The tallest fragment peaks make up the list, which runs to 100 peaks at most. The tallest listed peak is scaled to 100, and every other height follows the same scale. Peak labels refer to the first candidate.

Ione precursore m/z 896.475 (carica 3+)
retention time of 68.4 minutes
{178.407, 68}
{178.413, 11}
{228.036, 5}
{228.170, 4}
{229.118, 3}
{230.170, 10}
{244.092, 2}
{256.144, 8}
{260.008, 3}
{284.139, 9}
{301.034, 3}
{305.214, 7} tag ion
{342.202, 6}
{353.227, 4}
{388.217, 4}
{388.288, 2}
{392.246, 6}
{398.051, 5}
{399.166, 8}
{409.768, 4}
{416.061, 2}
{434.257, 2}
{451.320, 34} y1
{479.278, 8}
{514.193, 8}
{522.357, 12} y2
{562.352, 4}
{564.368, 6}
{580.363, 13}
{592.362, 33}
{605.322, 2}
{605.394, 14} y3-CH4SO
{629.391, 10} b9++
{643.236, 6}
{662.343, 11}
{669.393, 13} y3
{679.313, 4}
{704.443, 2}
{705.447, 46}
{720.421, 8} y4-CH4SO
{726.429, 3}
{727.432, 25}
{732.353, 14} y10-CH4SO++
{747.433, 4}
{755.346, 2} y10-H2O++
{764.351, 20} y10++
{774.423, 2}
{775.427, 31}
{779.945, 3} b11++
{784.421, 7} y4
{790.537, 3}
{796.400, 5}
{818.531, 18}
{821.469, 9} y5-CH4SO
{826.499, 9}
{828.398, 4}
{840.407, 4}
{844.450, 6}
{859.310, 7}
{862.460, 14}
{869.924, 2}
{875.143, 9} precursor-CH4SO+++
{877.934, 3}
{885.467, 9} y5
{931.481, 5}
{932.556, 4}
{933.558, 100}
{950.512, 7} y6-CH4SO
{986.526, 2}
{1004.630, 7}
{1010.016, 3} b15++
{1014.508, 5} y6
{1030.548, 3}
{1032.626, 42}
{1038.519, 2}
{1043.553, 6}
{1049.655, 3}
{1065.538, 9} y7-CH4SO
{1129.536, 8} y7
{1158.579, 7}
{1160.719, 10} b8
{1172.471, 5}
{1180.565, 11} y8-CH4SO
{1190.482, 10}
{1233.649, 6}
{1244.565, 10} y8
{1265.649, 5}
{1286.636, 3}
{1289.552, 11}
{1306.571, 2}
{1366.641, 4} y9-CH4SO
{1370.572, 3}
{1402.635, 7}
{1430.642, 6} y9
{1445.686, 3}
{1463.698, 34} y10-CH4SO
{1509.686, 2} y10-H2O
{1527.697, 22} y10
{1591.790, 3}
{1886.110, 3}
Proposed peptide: SSILLDVK(+304.21)PWDDETDM(+15.99)AK(+304.21)
P(correct): 0.99
Mods: a TMTpro tag on K8, oxidation on M16 and a TMTpro tag on K18; Matched intensity: 30%; Species: Homo sapiens; Neutral mass: 2686.403 Da; Residues whose order the peaks leave open: S1-K8

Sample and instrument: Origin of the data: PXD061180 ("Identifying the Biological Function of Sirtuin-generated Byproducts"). The analysed material came from Homo sapiens. Recorded for this sample: strain: HCT116; material: cell lysate; extract: soluble fraction after 48-58 °C heat gradient; multiplexed treatments: water control, O-acetyl-ADP-ribose, ADP-ribose, nicotinamide, NAD, AMP (1 mM each). Proteolysis: trypsin. Mass spectrometer Orbitrap Fusion Lumos, fragmentation HCD.